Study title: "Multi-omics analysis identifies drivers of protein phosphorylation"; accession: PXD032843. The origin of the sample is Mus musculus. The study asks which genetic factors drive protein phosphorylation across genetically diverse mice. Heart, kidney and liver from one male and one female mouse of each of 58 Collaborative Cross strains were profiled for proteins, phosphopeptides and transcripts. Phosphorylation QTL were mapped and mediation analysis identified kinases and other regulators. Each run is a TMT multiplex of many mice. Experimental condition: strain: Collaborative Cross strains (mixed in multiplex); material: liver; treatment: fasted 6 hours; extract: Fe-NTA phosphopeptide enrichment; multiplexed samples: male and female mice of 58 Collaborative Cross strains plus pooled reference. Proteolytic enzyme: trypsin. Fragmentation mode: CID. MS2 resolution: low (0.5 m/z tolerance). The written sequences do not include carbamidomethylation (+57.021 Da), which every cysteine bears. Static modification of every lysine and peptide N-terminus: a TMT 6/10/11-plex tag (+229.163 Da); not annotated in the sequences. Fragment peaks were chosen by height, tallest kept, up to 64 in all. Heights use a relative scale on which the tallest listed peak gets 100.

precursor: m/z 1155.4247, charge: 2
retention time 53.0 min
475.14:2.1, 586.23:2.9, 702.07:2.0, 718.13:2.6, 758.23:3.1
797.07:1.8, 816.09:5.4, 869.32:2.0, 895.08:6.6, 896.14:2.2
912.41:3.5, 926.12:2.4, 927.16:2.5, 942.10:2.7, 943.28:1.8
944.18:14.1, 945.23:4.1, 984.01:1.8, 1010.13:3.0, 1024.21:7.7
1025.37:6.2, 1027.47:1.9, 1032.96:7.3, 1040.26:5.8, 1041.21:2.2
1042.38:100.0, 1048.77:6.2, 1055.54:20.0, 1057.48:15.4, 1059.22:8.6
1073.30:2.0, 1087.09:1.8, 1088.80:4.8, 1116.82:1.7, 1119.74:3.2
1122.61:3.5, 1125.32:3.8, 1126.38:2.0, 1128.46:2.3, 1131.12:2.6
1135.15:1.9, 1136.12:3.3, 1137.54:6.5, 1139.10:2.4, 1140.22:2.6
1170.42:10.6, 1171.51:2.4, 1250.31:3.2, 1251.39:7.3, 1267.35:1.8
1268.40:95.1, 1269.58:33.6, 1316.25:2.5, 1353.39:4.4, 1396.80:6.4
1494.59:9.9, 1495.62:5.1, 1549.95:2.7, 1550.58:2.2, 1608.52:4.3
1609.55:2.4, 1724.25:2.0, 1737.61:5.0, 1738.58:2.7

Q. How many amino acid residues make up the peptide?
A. 17 amino acid residues.

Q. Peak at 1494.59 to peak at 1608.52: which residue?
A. Subtraction gives 113.93, which matches the residue mass of asparagine (N) (114.04).

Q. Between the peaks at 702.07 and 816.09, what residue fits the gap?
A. gap=114.02; residue=asparagine (N); residue mass=114.04

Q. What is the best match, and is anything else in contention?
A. {"ELNGDS(ph)DLDPENES(ph)EEE": 0.99}

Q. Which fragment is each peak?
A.
475.14 → y4-H3PO4
586.23 → b3
702.07 → y5
718.13 → y6-H3PO4
758.23 → b5
816.09 → y6
927.16 → y7-H2O
944.18 → y8-H3PO4
1024.21 → y8-H2O
1025.37 → y8-H2O M+1
1040.26 → b7
1041.21 → b7 M+1
1042.38 → y8
1055.54 → b8-H3PO4
1059.22 → y9-H3PO4
1140.22 → y9-NH3
1170.42 → b9-H3PO4
1171.51 → b9-H3PO4 M+1
1251.39 → b9-NH3
1268.40 → b9
1269.58 → b9 M+1
1494.59 → b11
1495.62 → b11 M+1
1608.52 → b12
1609.55 → b12 M+1
1737.61 → b13
1738.58 → b13 M+1

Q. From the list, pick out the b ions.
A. b3, b5, b7, b9, b11, b12 and b13.

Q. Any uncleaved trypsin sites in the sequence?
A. None were missed.